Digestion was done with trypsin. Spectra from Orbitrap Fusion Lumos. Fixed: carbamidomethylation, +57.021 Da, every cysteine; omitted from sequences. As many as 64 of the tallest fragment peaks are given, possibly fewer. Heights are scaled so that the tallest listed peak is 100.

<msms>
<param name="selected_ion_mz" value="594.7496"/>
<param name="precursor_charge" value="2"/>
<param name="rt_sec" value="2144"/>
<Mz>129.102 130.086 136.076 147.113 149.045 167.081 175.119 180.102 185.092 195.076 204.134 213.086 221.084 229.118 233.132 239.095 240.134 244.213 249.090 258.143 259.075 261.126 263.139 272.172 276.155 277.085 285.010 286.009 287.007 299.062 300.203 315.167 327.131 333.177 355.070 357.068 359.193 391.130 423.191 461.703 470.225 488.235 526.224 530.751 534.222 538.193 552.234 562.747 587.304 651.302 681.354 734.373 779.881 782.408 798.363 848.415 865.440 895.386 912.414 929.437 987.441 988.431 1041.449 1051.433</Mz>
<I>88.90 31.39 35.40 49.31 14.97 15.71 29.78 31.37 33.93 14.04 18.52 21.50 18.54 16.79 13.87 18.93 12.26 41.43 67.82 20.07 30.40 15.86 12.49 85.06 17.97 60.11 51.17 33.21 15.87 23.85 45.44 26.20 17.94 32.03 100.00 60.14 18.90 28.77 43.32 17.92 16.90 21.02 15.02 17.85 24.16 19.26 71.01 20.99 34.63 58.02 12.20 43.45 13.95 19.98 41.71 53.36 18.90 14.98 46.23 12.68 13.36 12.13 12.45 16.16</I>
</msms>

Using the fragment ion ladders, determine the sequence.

Precursor record: m/z 594.7496 | charge 2+ | neutral mass 1187.485 Da.

Starting from water plus a proton (19.018), the y series reads from the C-terminus:
y1 147.113: +128.095 = K
y2 276.155: +129.042 = E
y3 423.191: +147.036 = M(+15.99)
y4 552.234: +129.043 = E
y5 651.302: +99.068 = V
y6 798.363: +147.061 = F
y7 912.414: +114.051 = N
y8 1041.449: +129.035 = E
Gap between the last y ion and the whole peptide (MH+): 147.04 = M(+15.99)

b series read N-terminus first; origin at a proton (1.007):
b2 277.085: +276.078 = tentatively E + M(+15.99), order unknown
b3 391.130: +114.045 = N
b4 538.193: +147.063 = F

Peptide matched to the spectrum: M(+15.99)ENFVEM(+15.99)EK, computed mass 1187.484 Da.

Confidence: 0.99
Matched peaks: 129.102 [y1-H2O], 130.086 [y1-NH3], 147.113 [y1], 213.086 [b2-CH4SO], 249.090 [a2], 258.143 [y2-H2O], 259.075 [b2-H2O], 276.155 [y2], 277.085 [b2], 327.131 [b3-CH4SO], 359.193 [y3-CH4SO], 391.130 [b3], 423.191 [y3], 488.235 [y4-CH4SO], 534.222 [y4-H2O], 538.193 [b4], 552.234 [y4], 562.747 [parent-CH4SO(2+)], 587.304 [y5-CH4SO], 651.302 [y5], 734.373 [y6-CH4SO], 798.363 [y6], 848.415 [y7-CH4SO], 895.386 [y7-NH3], 912.414 [y7], 1041.449 [y8]